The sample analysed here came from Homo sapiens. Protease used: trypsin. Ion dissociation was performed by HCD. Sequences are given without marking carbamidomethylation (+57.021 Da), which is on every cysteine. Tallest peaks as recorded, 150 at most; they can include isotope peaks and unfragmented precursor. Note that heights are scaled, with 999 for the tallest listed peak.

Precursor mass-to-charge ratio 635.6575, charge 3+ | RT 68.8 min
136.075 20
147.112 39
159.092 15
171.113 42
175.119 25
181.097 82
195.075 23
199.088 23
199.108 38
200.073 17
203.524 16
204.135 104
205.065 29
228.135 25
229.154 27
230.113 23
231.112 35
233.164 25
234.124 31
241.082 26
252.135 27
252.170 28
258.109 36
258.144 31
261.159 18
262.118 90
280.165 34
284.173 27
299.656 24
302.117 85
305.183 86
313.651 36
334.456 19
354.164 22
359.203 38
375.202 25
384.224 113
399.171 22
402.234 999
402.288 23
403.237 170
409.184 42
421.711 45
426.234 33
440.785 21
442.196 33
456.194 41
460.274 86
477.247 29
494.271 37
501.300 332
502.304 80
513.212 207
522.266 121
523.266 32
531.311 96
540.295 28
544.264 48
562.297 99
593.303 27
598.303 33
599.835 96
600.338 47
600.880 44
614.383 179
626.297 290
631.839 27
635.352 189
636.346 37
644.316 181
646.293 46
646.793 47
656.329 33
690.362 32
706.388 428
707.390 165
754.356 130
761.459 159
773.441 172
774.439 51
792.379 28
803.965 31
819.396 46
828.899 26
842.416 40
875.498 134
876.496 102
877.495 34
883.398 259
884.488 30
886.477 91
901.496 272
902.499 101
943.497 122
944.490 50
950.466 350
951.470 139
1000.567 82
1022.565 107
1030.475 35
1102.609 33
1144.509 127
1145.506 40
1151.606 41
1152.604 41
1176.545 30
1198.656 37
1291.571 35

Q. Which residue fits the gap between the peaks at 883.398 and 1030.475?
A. Observed difference: 147.077. Matching residue: phenylalanine (F). Residue mass: 147.068.

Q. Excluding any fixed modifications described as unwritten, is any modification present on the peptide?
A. Yes; oxidation on M1.

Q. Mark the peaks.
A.
y1	147.11
y2	204.14
y3	305.18
y4	402.23
y5	501.30
y6	614.38
y7	761.46
y8	875.50
y9	1022.57
y10	1151.61
b2	205.07
b3	302.12
b4	399.17
b5	456.19
b6	513.21
b7	626.30
b8	754.36
b9	883.40
b10	1030.48
b11	1144.51
b12	1291.57
y4-18	384.22
b7-64	562.30
b9-64	819.40
a7	598.30
int GL	171.11
int PT-18	181.10
int PT	199.11
int GGL	228.14
int QE-28	230.11
int FI-28	233.16
int FN-28	234.12
int GPP	252.14
int QE	258.11
int FI	261.16
int FN	262.12
int NFI	375.20
y4 M+1	403.24
y5 M+1	502.30
y8 M+1	876.50
y8 M+2	877.50
b11 M+1	1145.51
y10 M+1	1152.60

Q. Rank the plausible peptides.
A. M[+15.9949]GPPGGLQEFNFIVPTGK
Certainty: 99%
Other contenders: -

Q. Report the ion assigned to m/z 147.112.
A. The signal at m/z 147.112 is annotated y1: the last residue (K), charge 1+.

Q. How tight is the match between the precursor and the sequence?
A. Error +0.2 ppm vs. calculated m/z 635.6573.